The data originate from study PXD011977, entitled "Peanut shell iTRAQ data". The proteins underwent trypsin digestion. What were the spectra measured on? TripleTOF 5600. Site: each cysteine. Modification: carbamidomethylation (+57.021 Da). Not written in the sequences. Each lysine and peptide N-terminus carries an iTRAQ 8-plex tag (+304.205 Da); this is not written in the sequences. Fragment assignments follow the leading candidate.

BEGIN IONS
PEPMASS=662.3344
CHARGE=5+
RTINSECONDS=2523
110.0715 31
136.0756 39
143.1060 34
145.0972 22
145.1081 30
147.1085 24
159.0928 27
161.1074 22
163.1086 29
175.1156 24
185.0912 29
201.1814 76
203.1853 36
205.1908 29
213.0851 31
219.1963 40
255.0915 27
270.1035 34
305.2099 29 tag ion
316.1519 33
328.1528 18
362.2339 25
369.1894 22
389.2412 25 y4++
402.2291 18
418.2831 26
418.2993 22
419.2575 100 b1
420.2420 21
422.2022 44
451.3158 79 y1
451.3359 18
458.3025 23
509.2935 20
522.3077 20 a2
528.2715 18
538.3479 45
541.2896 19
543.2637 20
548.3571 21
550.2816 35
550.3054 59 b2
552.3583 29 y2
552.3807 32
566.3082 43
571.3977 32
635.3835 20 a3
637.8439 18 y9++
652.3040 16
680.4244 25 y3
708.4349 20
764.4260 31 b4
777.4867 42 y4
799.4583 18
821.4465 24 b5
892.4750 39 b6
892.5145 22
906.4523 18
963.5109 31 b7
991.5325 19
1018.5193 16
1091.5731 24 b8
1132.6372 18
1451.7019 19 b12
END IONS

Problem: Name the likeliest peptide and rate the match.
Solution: {"NMITGAAQMDGGILVVSAPDGPMPQTK": "99%"}

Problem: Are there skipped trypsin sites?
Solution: None were missed.

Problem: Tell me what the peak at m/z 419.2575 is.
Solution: The signal at m/z 419.2575 is annotated b1: the first residue (N), charge 1+.